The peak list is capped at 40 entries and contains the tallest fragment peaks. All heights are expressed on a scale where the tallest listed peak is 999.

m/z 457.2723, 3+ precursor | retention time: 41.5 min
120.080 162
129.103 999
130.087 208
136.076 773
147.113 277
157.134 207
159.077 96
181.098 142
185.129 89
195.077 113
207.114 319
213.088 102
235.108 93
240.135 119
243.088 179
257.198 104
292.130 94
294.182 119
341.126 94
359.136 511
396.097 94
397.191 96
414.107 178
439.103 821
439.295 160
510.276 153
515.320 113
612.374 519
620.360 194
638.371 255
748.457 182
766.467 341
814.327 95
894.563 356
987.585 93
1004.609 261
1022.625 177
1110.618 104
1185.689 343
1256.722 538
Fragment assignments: [(120.080, "immonium F"), (129.103, "y1-H2O"), (130.087, "y1-NH3"), (136.076, "immonium Y"), (147.113, "y1"), (157.134, "a2"), (185.129, "b2"), (207.114, "internal AY-CO"), (235.108, "internal AY"), (257.198, "internal KK"), (292.130, "internal YQ"), (294.182, "y2"), (397.191, "y3"), (510.276, "y4"), (638.371, "y5"), (766.467, "y6"), (894.563, "y7"), (1022.625, "y8"), (1185.689, "y9"), (1256.722, "y10")]
First choice: IAYQKKKLCFK
Conf.: 0.99
PTMs: none
Theoretical neutral mass: 1368.7952 Da
Precursor mass error: -0.1 ppm
Cleavages seen: 10 of 10
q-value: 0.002
Protein: CD99 antigen (CD99, P14209)
Species: Homo sapiens
Measured neutral mass: 1368.795 Da
Order taken from the database: none

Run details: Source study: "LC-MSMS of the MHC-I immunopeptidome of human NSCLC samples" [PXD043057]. Sample from Homo sapiens. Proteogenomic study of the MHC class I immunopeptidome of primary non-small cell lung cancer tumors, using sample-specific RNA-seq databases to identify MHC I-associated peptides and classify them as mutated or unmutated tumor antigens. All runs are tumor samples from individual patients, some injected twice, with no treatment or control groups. The sample: material: lung tumor tissue; clinical group: non-small cell lung carcinoma; extract: MHC class I immunoprecipitation (W6/32), eluted peptides. Digestion enzyme: none used. The peptides were measured on orbitrap.